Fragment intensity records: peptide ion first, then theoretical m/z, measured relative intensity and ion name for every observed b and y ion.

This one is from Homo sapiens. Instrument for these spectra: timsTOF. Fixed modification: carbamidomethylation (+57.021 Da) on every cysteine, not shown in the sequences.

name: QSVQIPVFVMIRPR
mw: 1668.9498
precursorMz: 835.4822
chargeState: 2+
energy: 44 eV
mz_values: [272.172, 315.166, 428.273, 443.225, 556.309, 672.397, 752.430, 918.534, 1114.655]
intensity_values: [32, 24, 7, 100, 46, 45, 62, 40, 44]
annotation: ["y2", "b3", "y3", "b4", "b5", "y5", "b7", "y7", "y9"]

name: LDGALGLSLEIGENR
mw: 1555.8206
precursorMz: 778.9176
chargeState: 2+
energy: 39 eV
mz_values: [286.140, 357.177, 475.226, 527.282, 588.310, 717.353, 727.398, 830.437, 917.469, 1030.553, 1087.574, 1139.631, 1200.658]
intensity_values: [72, 33, 87, 64, 100, 27, 44, 41, 39, 73, 41, 50, 10]
annotation: ["b3", "b4", "y4", "b6", "y5", "y6", "b8", "y7", "y8", "y9", "y10", "b12", "y11"]

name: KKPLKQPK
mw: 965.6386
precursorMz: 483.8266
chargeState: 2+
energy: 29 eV
mz_values: [244.166, 257.197, 372.224, 467.334, 500.319, 595.429, 613.403, 710.456, 723.488, 820.540, 838.551]
intensity_values: [14, 16, 24, 5, 16, 12, 16, 100, 15, 9, 7]
annotation: ["y2", "b2", "y3", "b4", "y4", "b5", "y5", "y6", "b6", "b7", "y7"]

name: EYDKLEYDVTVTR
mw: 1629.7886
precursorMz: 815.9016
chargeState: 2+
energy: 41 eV
mz_values: [408.140, 536.235, 575.351, 649.319, 690.378, 853.441, 982.484, 1095.568]
intensity_values: [52, 35, 100, 34, 66, 34, 40, 7]
annotation: ["b3", "b4", "y5", "b5", "y6", "y7", "y8", "y9"]

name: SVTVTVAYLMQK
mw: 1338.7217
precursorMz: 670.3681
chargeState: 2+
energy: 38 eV
mz_values: [288.155, 387.224, 406.212, 488.271, 519.296, 682.359, 753.396, 852.465, 953.512, 1052.581, 1153.629]
intensity_values: [69, 42, 77, 87, 64, 44, 100, 50, 57, 17, 32]
annotation: ["b3", "b4", "y3", "b5", "y4", "y5", "y6", "y7", "y8", "y9", "y10"]

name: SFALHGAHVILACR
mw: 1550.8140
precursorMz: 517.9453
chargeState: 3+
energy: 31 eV
mz_values: [235.108, 306.145, 406.187, 411.206, 434.745, 519.271, 567.303, 613.309, 632.355, 659.364, 689.358, 731.423, 868.482, 920.474, 939.519, 996.541, 1133.600]
intensity_values: [9, 43, 32, 43, 37, 48, 70, 25, 100, 91, 28, 34, 18, 28, 23, 25, 19]
annotation: ["b2", "b3", "y3", "b8(2+)", "y7(2+)", "y4", "y10(2+)", "b6", "y5", "y12(2+)", "b13(2+)", "y6", "y7", "b9", "y8", "y9", "y10"]

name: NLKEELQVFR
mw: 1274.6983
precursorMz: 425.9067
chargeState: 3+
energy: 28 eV
mz_values: [356.229, 421.256, 485.272, 549.314, 614.314, 662.398, 727.398, 920.484]
intensity_values: [80, 67, 100, 56, 82, 55, 76, 40]
annotation: ["b3", "y3", "b4", "y4", "b5", "y5", "b6", "y7"]

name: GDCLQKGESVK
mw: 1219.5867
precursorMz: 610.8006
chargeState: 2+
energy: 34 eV
mz_values: [246.181, 333.086, 446.170, 462.256, 519.277, 574.229, 647.372, 702.324, 759.345, 775.431, 888.388, 888.515, 975.420, 1048.546, 1074.488]
intensity_values: [61, 86, 39, 50, 55, 32, 100, 53, 51, 62, 20, 52, 52, 30, 24]
annotation: ["y2", "b3", "b4", "y4", "y5", "b5", "y6", "b6", "b7", "y7", "b8", "y8", "b9", "y9", "b10"]

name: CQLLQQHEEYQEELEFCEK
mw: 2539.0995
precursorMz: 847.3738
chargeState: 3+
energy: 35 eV
mz_values: [276.155, 289.096, 402.181, 413.194, 436.186, 515.265, 519.245, 583.254, 583.767, 606.266, 665.298, 712.297, 729.328, 771.382, 825.381, 858.370, 885.370, 908.441, 914.912, 949.399, 954.424, 979.433, 1013.428, 1069.970, 1083.466, 1126.512, 1211.525, 1586.690]
intensity_values: [79, 34, 37, 66, 36, 30, 93, 58, 50, 51, 100, 73, 16, 47, 48, 70, 74, 7, 61, 64, 60, 82, 34, 42, 43, 8, 51, 7]
annotation: ["y2", "b2", "b3", "y6(2+)", "y3", "b4", "b8(2+)", "y4", "b9(2+)", "y9(2+)", "b10(2+)", "y5", "b11(2+)", "b6", "y6", "b13(2+)", "y13(2+)", "b7", "b14(2+)", "y14(2+)", "y7", "b15(2+)", "y15(2+)", "y16(2+)", "y8", "y17(2+)", "y9", "b12"]

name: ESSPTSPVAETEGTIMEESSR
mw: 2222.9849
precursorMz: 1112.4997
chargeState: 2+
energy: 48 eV
mz_values: [589.246, 607.268, 738.309, 785.368, 851.393, 952.440, 1009.462, 1138.505, 1239.552, 1368.595]
intensity_values: [66, 100, 87, 71, 11, 84, 76, 64, 22, 25]
annotation: ["b6", "y5", "y6", "b8", "y7", "y8", "y9", "y10", "y11", "y12"]

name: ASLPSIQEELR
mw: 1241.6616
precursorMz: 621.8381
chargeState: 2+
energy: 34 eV
mz_values: [417.246, 546.288, 674.347, 697.388, 787.431, 874.463, 971.516, 1068.557, 1084.600, 1171.632]
intensity_values: [64, 28, 53, 31, 100, 32, 28, 31, 51, 32]
annotation: ["y3", "y4", "y5", "b7", "y6", "y7", "y8", "b10", "y9", "y10"]

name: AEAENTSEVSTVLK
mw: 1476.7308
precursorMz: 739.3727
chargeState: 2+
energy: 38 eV
mz_values: [201.087, 359.265, 401.167, 460.313, 515.210, 547.345, 616.257, 646.413, 703.289, 775.456, 832.332, 862.488, 963.536, 1077.579, 1206.621, 1277.658]
intensity_values: [21, 14, 64, 35, 36, 52, 70, 25, 40, 53, 29, 100, 30, 27, 13, 39]
annotation: ["b2", "y3", "b4", "y4", "b5", "y5", "b6", "y6", "b7", "y7", "b8", "y8", "y9", "y10", "y11", "y12"]

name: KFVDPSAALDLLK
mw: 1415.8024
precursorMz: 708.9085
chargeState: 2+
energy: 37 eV
mz_values: [488.308, 490.266, 601.392, 672.429, 745.388, 830.498, 927.551, 1042.578, 1044.536, 1141.646, 1270.704]
intensity_values: [71, 100, 75, 48, 71, 100, 72, 83, 61, 78, 29]
annotation: ["y4", "b4", "y5", "y6", "b7", "y8", "y9", "y10", "b10", "y11", "b12"]